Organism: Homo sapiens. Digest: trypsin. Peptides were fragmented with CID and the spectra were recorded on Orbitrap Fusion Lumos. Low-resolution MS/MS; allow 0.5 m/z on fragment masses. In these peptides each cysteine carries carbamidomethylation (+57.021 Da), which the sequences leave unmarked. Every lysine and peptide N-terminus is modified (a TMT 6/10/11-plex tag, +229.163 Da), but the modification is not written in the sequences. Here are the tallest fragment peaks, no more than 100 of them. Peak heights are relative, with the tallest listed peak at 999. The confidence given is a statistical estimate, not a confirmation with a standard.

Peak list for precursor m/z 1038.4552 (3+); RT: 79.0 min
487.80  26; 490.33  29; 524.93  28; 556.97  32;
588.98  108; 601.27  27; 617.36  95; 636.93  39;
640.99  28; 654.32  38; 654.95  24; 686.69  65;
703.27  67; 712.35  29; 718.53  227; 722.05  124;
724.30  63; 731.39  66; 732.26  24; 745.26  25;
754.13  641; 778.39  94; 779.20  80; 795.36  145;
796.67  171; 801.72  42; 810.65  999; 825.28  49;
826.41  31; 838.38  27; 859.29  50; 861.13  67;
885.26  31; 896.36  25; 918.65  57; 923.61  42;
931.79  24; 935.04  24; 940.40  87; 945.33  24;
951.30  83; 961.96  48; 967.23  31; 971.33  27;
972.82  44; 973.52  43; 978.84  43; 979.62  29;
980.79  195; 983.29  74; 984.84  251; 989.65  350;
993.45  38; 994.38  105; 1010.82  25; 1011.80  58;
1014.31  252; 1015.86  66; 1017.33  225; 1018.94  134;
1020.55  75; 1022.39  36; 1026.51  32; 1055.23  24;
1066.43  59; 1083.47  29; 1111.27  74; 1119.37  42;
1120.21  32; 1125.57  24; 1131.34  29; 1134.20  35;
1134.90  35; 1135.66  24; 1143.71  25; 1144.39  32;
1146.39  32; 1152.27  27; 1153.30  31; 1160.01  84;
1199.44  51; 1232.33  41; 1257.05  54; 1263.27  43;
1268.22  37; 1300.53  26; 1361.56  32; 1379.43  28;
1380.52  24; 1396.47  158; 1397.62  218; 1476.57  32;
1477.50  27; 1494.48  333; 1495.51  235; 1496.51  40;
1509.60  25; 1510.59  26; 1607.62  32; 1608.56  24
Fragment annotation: b13 2+ 810.65 | b12 2+ 754.13 | y13 1494.48 | y18-H3PO4 2+ 984.84 | y13 iso1 1495.51 | b11 2+ 718.53 | y12 1397.62 | b16 2+ 980.79 | y13-H3PO4 1396.47 | b5 795.36 | b9 2+ 588.98 | b25 3+ 994.38 | y21 2+ 1160.01 | b24 3+ 951.30 | y8 983.29 | b4 724.30 | y14 1607.62 | y8-H3PO4 885.26 | y10 1153.30 | b2 490.33 | y12-H2O 1379.43 | y14-H3PO4 iso1 1510.59 | y14-H3PO4 1509.60 | y14 iso1 1608.56 | y12-H2O iso1 1380.52
Putative IDs:
1. M[+15.9949]LPHAPGVQMQAIPEDAVHEDS[+79.9663]GDED: almost certain
Chemical formula: C124[13C]4H199N33[15N]O50PS2 | Share of listed intensity explained: 50% | From protein: Histone deacetylase 2 (HDAC2, Q92769) | Protein positions: 373-398 | Taxon: Homo sapiens | Neutral mass: 3112.344 Da | Order not shown by the fragments: M1-L2, P3-H4, P6-Q9, M10-Q11, E15-D16, A17-V18, H19-D24